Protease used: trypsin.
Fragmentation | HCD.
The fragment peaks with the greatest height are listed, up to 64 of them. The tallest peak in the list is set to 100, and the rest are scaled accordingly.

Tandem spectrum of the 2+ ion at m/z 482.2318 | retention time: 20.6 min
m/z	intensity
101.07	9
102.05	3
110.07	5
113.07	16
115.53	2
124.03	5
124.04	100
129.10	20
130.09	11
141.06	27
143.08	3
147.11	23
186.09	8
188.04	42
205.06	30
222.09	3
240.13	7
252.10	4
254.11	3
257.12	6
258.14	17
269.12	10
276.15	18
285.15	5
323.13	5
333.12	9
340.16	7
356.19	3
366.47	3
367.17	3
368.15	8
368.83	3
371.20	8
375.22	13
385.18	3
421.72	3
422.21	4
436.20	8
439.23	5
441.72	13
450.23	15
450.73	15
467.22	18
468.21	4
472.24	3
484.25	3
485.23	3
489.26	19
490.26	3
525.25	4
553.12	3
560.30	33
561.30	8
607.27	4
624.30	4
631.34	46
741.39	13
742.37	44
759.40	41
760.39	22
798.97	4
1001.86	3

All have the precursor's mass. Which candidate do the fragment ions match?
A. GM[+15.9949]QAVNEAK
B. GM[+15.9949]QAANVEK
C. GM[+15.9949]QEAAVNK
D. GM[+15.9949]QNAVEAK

Option B. Matched b and y ion counts: 6 for A, 9 for B, 5 for C and 5 for D.

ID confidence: 0.99
Interpreted peaks: 101.07 [imm(Q)], 102.05 [imm(E)], 129.10 [y1-H2O], 130.09 [y1-NH3], 141.06 [b2-CH4SO], 143.08 [int(AA)], 147.11 [y1], 186.09 [int(AN)], 205.06 [b2], 257.12 [int(AAN)], 258.14 [y2-H2O], 269.12 [b3-CH4SO], 276.15 [y2], 285.15 [int(ANV)], 333.12 [b3], 340.16 [b4-CH4SO], 356.19 [int(AANV)], 371.20 [y7-H2O++], 375.22 [y3], 385.18 [int(QAAN)], 450.23 [p-CH4SO++], 472.24 [y4-NH3], 489.26 [y4], 560.30 [y5], 624.30 [b7-CH4SO], 631.34 [y6], 741.39 [y7-H2O], 742.37 [y7-NH3], 759.40 [y7]